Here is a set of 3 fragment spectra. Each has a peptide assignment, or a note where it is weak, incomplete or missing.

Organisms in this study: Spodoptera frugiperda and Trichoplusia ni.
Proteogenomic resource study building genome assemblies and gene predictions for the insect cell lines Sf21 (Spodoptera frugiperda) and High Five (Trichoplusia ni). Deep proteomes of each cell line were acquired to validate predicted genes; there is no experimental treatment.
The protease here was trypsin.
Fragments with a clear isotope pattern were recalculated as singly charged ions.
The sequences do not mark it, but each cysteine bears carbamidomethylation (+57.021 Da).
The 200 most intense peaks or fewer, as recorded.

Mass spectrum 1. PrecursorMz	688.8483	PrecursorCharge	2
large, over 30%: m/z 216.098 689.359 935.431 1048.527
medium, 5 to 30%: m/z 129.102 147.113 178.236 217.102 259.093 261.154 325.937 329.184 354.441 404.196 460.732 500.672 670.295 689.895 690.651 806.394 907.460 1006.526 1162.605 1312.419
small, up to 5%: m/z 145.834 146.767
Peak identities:
ion	m/z
y1	147.113
y2	261.154
y7	806.394
y8	935.431
y9	1048.527
b2	216.098
b3	329.184
y1-H2O	129.102
b2 13C	217.102
Best match: TNILEN[Deamidated]SETINK, 70% or TNILENSETIN[Deamidated]K, 20%
Positional isomers that this scan does not fully resolve.

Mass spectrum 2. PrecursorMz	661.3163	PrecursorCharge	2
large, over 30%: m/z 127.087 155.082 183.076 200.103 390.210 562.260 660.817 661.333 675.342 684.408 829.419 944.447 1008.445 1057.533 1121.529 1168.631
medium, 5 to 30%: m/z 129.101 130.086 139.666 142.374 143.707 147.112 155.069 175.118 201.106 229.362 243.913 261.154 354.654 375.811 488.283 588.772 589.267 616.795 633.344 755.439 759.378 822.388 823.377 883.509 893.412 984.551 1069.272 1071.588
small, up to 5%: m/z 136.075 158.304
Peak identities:
ion	m/z
y1	175.118
y3	390.210
y5	562.260
y6	675.342
y7	822.388
y8	893.412
y9	1008.445
y10	1121.529
b2	200.103
b7	759.378
y8-CH4SO	829.419
y9-CH4SO	944.447
y10-CH4SO	1057.533
b2-NH3	183.076
precursor++	660.817
b2 13C	201.106
Best match: AQLDAM[Oxidation]LGDSQR picked at isotope +1, 99%
Chemical formula: C52H89N17O21S
Theoretical neutral mass: 1319.6140 Da
Matched intensity: 56%
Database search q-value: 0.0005

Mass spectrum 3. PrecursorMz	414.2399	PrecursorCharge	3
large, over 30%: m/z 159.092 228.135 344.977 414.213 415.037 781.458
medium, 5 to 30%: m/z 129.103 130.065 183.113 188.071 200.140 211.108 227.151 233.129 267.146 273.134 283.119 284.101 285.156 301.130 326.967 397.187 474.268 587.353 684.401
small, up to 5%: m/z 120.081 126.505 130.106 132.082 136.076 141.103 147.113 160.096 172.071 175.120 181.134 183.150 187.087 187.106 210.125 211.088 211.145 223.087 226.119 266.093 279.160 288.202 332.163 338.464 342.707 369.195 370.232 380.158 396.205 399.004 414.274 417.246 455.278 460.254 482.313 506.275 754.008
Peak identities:
ion	m/z
y1	175.120
y2	288.202
y3	417.246
y4	474.268
y5	587.353
y6	684.401
y6++	342.707
y7	781.458
y8++	455.278
b3	332.163
b4	460.254
b5++	279.160
a2	233.129
imm. Y	136.076
Best match: PYAKPPLGELR, 70% or PYAKPPIGELR, 30%
Mass alone cannot separate the I and L versions.